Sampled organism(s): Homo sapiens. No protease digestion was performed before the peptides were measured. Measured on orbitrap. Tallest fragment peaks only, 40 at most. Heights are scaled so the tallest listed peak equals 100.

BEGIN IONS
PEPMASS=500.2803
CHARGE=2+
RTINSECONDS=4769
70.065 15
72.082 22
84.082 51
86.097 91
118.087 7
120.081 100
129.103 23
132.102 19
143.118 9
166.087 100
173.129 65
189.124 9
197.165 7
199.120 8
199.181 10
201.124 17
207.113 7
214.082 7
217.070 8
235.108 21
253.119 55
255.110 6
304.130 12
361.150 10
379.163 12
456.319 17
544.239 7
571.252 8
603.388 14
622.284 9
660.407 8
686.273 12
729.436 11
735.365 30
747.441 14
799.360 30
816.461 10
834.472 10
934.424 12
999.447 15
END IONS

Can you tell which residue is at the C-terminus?
Phenylalanine, i.e. F.

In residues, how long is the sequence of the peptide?
9 residues.

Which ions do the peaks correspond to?
84.082 → immonium K-NH3
86.097 → immonium L/I
120.081 → immonium F
166.087 → y1
235.108 → y2-H2O
253.119 → y2
379.163 → y4-H2O
456.319 → b4
544.239 → y5
603.388 → b5
660.407 → b6
729.436 → b7-H2O
747.441 → b7
816.461 → b8-H2O
834.472 → b8

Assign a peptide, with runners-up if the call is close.
KTLLFGSSF, probability 99%